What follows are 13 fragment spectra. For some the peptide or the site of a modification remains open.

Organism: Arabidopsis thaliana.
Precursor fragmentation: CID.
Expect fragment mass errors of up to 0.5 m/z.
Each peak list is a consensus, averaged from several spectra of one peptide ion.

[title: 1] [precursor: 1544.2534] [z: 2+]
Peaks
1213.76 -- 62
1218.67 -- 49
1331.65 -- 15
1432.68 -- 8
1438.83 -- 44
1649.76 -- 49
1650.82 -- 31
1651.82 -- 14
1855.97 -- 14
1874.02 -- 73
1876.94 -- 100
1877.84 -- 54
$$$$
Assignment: [iTRAQ8plex]-GAQ[Deamidated]QVNLPVPEGC[Carbamidomethyl]TDPVAENFDPTAR [15%]; [iTRAQ8plex]-GAQQ[Deamidated]VNLPVPEGC[Carbamidomethyl]TDPVAENFDPTAR [15%]; [iTRAQ8plex]-GAQQVN[Deamidated]LPVPEGC[Carbamidomethyl]TDPVAENFDPTAR [15%]; [iTRAQ8plex]-GAQQVNLPVPEGC[Carbamidomethyl]TDPVAEN[Deamidated]FDPTAR [10%]; anything else [45%]
The peaks do not settle the modification site.
What each peak is (first sequence): 1331.65 -> y12, 1432.68 -> y13, 1649.76 -> y15, 1438.83 -> b11, 1650.82 -> y15 M+1

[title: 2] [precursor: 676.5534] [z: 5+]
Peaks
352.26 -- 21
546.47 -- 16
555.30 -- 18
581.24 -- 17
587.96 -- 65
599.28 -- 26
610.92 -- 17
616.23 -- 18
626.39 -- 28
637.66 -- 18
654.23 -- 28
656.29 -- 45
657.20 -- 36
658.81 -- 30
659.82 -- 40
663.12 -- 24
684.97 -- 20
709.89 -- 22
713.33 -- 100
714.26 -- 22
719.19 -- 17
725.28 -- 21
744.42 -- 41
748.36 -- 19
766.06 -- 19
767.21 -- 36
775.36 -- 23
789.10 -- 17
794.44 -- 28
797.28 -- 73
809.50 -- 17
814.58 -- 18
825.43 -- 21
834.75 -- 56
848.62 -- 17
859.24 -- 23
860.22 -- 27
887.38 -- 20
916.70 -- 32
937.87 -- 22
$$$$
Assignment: [iTRAQ8plex]-Q[Deamidated]VVSLC[Carbamidomethyl]QAPFLLDDPNVGM[Oxidation]IFPADAIAR [35%]; [iTRAQ8plex]-QVVSLC[Carbamidomethyl]Q[Deamidated]APFLLDDPNVGM[Oxidation]IFPADAIAR [15%]; [iTRAQ8plex]-QVVSLC[Carbamidomethyl]QAPFLLDDPN[Deamidated]VGM[Oxidation]IFPADAIAR [5%]; anything else [45%]
The peaks do not settle the modification site.
What each peak is (first sequence): 616.23 -> y6, 713.33 -> y7, 744.42 -> y14++, 599.28 -> y6-NH3, 814.58 -> b5-H2O, 714.26 -> y7 M+1

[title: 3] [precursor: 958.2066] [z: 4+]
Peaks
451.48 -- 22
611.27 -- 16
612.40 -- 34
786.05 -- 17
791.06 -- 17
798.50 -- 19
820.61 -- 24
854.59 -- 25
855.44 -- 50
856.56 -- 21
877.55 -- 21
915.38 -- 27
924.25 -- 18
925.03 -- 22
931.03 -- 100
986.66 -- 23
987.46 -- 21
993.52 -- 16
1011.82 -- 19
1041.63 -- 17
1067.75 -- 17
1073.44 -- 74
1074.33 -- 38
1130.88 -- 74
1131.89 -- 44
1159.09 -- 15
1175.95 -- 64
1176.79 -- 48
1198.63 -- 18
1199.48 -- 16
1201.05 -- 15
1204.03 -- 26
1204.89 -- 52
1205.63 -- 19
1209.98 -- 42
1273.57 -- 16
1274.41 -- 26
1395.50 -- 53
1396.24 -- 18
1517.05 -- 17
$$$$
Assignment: [iTRAQ8plex]-DPTQQTAIDNFMVHELDGTQN[Deamidated]EWGWC[Carbamidomethyl]K[iTRAQ8plex] [25%]; [iTRAQ8plex]-DPTQQTAIDN[Deamidated]FMVHELDGTQNEWGWC[Carbamidomethyl]K[iTRAQ8plex] [20%]; [iTRAQ8plex]-DPTQQ[Deamidated]TAIDNFMVHELDGTQNEWGWC[Carbamidomethyl]K[iTRAQ8plex] [15%]; [iTRAQ8plex]-DPTQ[Deamidated]QTAIDNFMVHELDGTQNEWGWC[Carbamidomethyl]K[iTRAQ8plex] [15%]; anything else [25%]
The peaks do not settle the modification site.
What each peak is (first sequence): 451.48 -> y1, 611.27 -> y2, 854.59 -> y4, 786.05 -> y10++, 1073.44 -> b16++, 1130.88 -> b17++, 1159.09 -> b18++, 1209.98 -> b19++, 1273.57 -> b20++, 1395.50 -> b22++

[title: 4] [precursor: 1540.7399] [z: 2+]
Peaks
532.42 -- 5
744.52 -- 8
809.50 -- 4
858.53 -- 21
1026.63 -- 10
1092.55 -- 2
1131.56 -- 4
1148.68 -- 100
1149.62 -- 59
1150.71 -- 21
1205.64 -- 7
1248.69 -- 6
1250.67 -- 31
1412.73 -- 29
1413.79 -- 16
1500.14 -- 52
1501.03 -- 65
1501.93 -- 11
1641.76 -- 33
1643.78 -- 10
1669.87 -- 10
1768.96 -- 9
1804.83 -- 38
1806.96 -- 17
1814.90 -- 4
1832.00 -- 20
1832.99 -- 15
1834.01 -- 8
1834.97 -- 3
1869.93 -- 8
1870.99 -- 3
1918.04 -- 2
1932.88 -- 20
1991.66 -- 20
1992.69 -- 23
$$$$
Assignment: [iTRAQ8plex]-NIM[Oxidation]ENPAWYTQYTPYQAEISQGR [60%]; [iTRAQ8plex]-NIMENPAW[Oxidation]YTQYTPYQAEISQGR [25%]
The peaks do not settle the modification site.
What each peak is (first sequence): 1148.68 -> y10, 1412.73 -> y12, 1641.76 -> y14, 1804.83 -> y15, 532.42 -> b2, 1832.00 -> b12, 1932.88 -> b13, 1131.56 -> y10-NH3, 1814.90 -> b12-NH3, 1248.69 -> a8, 1149.62 -> y10 M+1, 1413.79 -> y12 M+1, 1832.99 -> b12 M+1

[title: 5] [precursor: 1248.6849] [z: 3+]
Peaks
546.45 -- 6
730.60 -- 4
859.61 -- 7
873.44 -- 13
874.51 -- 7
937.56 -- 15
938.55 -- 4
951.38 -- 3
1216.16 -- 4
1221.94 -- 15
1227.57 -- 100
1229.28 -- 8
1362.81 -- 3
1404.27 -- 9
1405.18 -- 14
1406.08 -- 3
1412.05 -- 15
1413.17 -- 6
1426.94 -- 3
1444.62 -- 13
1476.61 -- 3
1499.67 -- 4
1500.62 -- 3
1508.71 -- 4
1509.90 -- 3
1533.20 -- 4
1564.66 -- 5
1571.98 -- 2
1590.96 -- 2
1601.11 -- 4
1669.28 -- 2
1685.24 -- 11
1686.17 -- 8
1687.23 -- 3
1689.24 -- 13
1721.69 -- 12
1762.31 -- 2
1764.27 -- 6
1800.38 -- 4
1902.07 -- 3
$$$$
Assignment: [iTRAQ8plex]-AGLALQPIATALFANSPFTEGK[iTRAQ8plex]PNGFLSM[Oxidation]R [90%]
Modifications: an iTRAQ 8-plex tag on the N-terminus, an iTRAQ 8-plex tag on K22 and oxidation on M29
Share of listed intensity explained: 17%
Cleavages seen: 8 of 29
Residues whose order the peaks leave open: G2-L3, Q6-F13, A14-S16, P17-E20, G21-K22, P23-R30
What each peak is: 937.56 -> y8, 1426.94 -> y10, 951.38 -> y14++, 1564.66 -> y26++, 1685.24 -> y29++, 546.45 -> b3, 730.60 -> b5, 1571.98 -> b13, 1404.27 -> b22++

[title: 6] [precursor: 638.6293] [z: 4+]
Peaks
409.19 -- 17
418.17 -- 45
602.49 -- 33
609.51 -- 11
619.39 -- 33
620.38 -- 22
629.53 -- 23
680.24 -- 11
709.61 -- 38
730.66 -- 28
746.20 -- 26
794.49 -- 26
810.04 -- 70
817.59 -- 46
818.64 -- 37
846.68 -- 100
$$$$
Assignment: [iTRAQ8plex]-AN[Deamidated]NLVFLSGVLGLIPETGK[iTRAQ8plex] [30%]; [iTRAQ8plex]-ANN[Deamidated]LVFLSGVLGLIPETGK[iTRAQ8plex] [30%]; anything else [40%]
The peaks do not settle the modification site.
What each peak is (first sequence): 609.51 -> y3, 418.17 -> y5++, 794.49 -> y13++, 817.59 -> b5, 746.20 -> b12++, 602.49 -> b9-H2O++, 409.19 -> b5++ or y5-H2O++

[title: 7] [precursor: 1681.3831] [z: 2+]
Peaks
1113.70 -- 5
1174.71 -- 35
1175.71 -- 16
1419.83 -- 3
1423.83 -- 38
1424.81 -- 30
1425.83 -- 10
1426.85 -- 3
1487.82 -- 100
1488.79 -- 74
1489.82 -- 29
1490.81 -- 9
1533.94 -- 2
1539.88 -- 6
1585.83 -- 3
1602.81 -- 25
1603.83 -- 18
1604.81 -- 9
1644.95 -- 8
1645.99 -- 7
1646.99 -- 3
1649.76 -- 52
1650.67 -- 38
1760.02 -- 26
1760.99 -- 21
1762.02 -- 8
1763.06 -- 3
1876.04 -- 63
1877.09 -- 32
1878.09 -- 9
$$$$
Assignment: [iTRAQ8plex]-QVVALC[Carbamidomethyl]QAPFLLDDPNVGM[Oxidation]LFPADAIAR [60%]; anything else [40%]
What each peak is: 1487.82 -> y14, 1602.81 -> y15, 1174.71 -> b8, 1644.95 -> b12, 1760.02 -> b13, 1585.83 -> y15-NH3, 1175.71 -> b8 M+1, 1488.79 -> y14 M+1, 1603.83 -> y15 M+1, 1645.99 -> b12 M+1, 1760.99 -> b13 M+1

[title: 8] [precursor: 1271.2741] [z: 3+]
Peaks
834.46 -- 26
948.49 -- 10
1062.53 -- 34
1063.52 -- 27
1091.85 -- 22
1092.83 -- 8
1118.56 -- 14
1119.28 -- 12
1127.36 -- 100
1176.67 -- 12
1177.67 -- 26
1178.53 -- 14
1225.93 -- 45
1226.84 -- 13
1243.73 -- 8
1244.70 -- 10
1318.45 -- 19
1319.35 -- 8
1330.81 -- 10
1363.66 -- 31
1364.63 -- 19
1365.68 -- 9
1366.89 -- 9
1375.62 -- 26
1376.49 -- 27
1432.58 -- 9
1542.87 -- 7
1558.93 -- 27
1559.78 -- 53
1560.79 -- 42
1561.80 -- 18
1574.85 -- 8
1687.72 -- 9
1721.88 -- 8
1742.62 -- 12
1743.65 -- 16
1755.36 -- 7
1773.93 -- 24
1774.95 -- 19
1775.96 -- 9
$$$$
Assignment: [iTRAQ8plex]-YRPASSYNSPFFTTNSGAPVWN[Deamidated]NNSSMTVGPR [60%]; [iTRAQ8plex]-YRPASSYNSPFFTTNSGAPVWNN[Deamidated]NSSMTVGPR [15%]; [iTRAQ8plex]-YRPASSYNSPFFTTN[Deamidated]SGAPVWNNNSSMTVGPR [10%]; [iTRAQ8plex]-YRPASSYNSPFFTTNSGAPVWNNN[Deamidated]SSMTVGPR [5%]
The peaks do not settle the modification site.
What each peak is (first sequence): 834.46 -> y8, 948.49 -> y9, 1062.53 -> y10, 1177.67 -> y11, 1363.66 -> y12, 1559.78 -> y14, 1687.72 -> y16, 1243.73 -> b8, 1330.81 -> b9, 1574.85 -> b11, 1721.88 -> b12, 1091.85 -> b17++, 1127.36 -> b18++, 1318.45 -> b21++, 1375.62 -> b22++, 1432.58 -> b23++, 1742.62 -> b29++, 1542.87 -> y14-NH3, 1366.89 -> b22-H2O++, 1063.52 -> y10 M+1, 1178.53 -> y11 M+1, 1364.63 -> y12 M+1, 1560.79 -> y14 M+1

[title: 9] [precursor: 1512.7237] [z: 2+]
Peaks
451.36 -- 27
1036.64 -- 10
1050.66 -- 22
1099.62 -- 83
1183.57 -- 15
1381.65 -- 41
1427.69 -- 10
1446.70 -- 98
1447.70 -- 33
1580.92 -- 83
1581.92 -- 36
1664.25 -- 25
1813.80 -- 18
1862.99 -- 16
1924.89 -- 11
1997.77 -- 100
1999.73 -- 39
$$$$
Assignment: [iTRAQ8plex]-QYNLDNMM[Oxidation]DGFYIAPAFM[Oxidation]DK[iTRAQ8plex] [45%]; [iTRAQ8plex]-QYNLDNM[Oxidation]MDGFYIAPAFM[Oxidation]DK[iTRAQ8plex] [10%]; anything else [45%]
The peaks do not settle the modification site.
What each peak is (first sequence): 451.36 -> y1, 1099.62 -> y7, 1183.57 -> b7, 1427.69 -> b9-H2O

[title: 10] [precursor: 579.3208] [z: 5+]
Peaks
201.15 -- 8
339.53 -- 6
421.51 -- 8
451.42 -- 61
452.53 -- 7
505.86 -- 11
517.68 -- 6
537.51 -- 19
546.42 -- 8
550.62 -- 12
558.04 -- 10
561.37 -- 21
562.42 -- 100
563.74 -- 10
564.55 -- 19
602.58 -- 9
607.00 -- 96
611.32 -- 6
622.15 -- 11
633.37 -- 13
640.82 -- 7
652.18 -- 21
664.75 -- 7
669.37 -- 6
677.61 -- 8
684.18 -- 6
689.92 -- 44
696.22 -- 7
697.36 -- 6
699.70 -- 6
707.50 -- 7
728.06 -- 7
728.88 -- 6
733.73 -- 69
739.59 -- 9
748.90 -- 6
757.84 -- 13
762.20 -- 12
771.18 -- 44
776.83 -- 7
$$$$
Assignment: [iTRAQ8plex]-IITHPNFN[Deamidated]GNTLDNDIMLIK[iTRAQ8plex] [70%]; [iTRAQ8plex]-IITHPN[Deamidated]FNGNTLDNDIMLIK[iTRAQ8plex] [10%]; [iTRAQ8plex]-IITHPNFNGN[Deamidated]TLDNDIMLIK[iTRAQ8plex] [5%]
The peaks do not settle the modification site.
What each peak is (first sequence): 451.42 -> y1, 564.55 -> y2, 677.61 -> y3, 339.53 -> y3++, 633.37 -> y8++, 689.92 -> y9++, 622.15 -> b8++, 707.50 -> b10++, 757.84 -> b11++, 546.42 -> y2-H2O, 452.53 -> y1 M+1

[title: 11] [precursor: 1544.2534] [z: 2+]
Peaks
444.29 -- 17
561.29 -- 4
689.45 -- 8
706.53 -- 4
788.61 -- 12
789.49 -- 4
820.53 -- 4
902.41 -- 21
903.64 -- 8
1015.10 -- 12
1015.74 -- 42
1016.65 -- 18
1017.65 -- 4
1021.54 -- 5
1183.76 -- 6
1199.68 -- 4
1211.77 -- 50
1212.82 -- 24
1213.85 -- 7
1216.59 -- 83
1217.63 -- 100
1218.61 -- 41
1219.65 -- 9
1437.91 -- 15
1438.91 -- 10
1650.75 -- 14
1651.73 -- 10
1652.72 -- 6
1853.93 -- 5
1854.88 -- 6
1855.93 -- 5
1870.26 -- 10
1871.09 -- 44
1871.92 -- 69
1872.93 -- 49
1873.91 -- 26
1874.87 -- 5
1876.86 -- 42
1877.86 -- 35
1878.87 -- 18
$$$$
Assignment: [iTRAQ8plex]-GAQQVNLPVPEGC[Carbamidomethyl]TDPVAEN[Deamidated]FDPTAR [90%]
Modifications: an iTRAQ 8-plex tag on the N-terminus, carbamidomethylation on C13 and deamidation on N20
Share of listed intensity explained: 63%
Cleavages seen: 10 of 25
Residues whose order the peaks leave open: G1-Q3, V5-N6, P8-V9, P10-E11, G12-D15, P16-V17, A18-N20, F21-D22, P23-R26
What each peak is: 444.29 -> y4, 706.53 -> y6, 1021.54 -> y9, 1217.63 -> y11, 1650.75 -> y15, 1876.86 -> y17, 561.29 -> b3, 689.45 -> b4, 902.41 -> b6, 1015.74 -> b7, 1211.77 -> b9, 1437.91 -> b11, 1871.09 -> b15, 1199.68 -> y11-H2O, 1853.93 -> b15-NH3, 1183.76 -> a9, 788.61 -> b5 or y14-H2O++, 1016.65 -> b7 M+1, 1212.82 -> b9 M+1, 1218.61 -> y11 M+1, 1438.91 -> b11 M+1, 1651.73 -> y15 M+1, 1854.88 -> b15-NH3 M+1, 1877.86 -> y17 M+1

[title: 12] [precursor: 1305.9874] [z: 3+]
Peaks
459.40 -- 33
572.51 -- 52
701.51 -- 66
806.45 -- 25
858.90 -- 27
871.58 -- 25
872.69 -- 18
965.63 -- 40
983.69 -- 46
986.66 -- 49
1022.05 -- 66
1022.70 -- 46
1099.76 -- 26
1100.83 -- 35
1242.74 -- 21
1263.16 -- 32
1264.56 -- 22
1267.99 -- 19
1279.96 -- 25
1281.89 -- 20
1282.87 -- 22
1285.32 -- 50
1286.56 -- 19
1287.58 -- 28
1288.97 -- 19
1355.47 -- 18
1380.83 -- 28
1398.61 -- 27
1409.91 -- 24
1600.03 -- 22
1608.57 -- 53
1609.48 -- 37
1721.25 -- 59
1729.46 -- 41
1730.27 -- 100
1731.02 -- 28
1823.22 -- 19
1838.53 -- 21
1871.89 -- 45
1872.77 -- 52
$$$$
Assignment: [iTRAQ8plex]-Q[Gln->pyro-Glu]SQSAPLTVEEQIM[Oxidation]TIYTGTN[Deamidated]GYLDGLEIGQVR [65%]; [iTRAQ8plex]-Q[Gln->pyro-Glu]SQSAPLTVEEQ[Deamidated]IM[Oxidation]TIYTGTNGYLDGLEIGQVR [15%]; [iTRAQ8plex]-Q[Gln->pyro-Glu]SQ[Deamidated]SAPLTVEEQIM[Oxidation]TIYTGTNGYLDGLEIGQVR [5%]
The peaks do not settle the modification site.
What each peak is (first sequence): 459.40 -> y4, 572.51 -> y5, 701.51 -> y6, 871.58 -> y8, 986.66 -> y9, 1099.76 -> y10, 1600.03 -> y29++, 1608.57 -> b27++, 1729.46 -> b29++, 1871.89 -> b32++, 1100.83 -> b8 or y20-H2O++

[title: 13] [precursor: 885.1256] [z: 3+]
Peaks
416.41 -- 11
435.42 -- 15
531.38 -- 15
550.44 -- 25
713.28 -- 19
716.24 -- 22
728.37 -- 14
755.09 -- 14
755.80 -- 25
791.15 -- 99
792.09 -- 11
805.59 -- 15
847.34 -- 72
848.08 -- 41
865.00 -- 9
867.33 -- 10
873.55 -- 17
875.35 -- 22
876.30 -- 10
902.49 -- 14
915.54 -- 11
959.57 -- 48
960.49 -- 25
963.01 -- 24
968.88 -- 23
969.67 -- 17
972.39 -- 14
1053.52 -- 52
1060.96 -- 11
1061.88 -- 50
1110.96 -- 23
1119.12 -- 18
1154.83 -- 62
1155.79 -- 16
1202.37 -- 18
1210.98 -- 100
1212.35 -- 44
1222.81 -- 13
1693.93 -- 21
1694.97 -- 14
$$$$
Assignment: [iTRAQ8plex]-VQ[Deamidated]LAETYLSQ[Deamidated]AALGDANADAIGR [90%]
Modifications: an iTRAQ 8-plex tag on the N-terminus, deamidation on Q2 and deamidation on Q10
Share of listed intensity explained: 41%
Cleavages seen: 9 of 22
Residues whose order the peaks leave open: V1-Q2, L3-A4, E5-A11, D15-A18, I21-R23
What each peak is: 416.41 -> y4, 531.38 -> y5, 902.49 -> y9, 959.57 -> y10, 968.88 -> y19++, 1060.96 -> y21++, 755.80 -> b11++, 791.15 -> b12++, 848.08 -> b13++, 1154.83 -> b20++, 1053.52 -> b18-H2O++, 716.24 -> y15++ or y7, 960.49 -> y10 M+1